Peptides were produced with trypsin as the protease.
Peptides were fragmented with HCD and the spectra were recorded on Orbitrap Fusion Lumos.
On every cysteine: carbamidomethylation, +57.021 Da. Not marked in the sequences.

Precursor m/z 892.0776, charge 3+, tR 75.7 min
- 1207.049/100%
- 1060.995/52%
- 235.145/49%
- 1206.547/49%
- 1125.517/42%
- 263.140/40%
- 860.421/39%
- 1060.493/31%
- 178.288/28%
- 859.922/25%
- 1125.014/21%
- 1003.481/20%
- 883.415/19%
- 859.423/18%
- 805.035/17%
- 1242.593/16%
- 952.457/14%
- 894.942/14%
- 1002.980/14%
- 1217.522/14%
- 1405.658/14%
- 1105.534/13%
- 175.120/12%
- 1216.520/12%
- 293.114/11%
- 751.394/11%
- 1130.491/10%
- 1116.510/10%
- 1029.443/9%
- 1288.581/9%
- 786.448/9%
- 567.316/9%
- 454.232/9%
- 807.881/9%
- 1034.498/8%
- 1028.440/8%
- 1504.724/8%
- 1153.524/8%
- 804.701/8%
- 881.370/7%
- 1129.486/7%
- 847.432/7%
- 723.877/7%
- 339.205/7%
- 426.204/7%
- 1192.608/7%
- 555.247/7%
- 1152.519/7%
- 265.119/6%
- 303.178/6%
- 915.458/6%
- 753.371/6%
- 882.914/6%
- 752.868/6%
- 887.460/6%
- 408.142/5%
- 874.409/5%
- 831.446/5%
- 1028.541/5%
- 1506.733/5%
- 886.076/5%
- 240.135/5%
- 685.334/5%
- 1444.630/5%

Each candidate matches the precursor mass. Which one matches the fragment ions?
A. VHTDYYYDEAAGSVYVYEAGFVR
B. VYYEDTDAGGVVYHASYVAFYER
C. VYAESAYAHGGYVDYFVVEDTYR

VYYEDTDAGGVVYHASYVAFYER, labeled B. Per candidate, the matched b and y ions number 1 for A, 18 for B and 5 for C.

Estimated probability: 99%
Fragment assignments:
ion	m/z
y1	175.120
a2	235.145
b2	263.140
internal-YED	408.142
b3	426.204
b4	555.247
y5	685.334
y12(2+)	752.868
y12(2+) M+1	753.371
y21(3+)	804.701
y21(3+) M+1	805.035
y15(2+)	859.423
y15(2+) M+1	859.922
y15(2+) M+2	860.421
precursor-H2O(3+)	886.076
y16(2+)	894.942
y17(2+)	952.457
y18(2+)	1002.980
y18(2+) M+1	1003.481
y8	1034.498
y19(2+)	1060.493
y19(2+) M+1	1060.995
y9	1105.534
y20-NH3(2+)	1116.510
y20(2+)	1125.014
y20(2+) M+1	1125.517
y21(2+)	1206.547
y21(2+) M+1	1207.049
y10	1242.593
y11	1405.658
y12	1504.724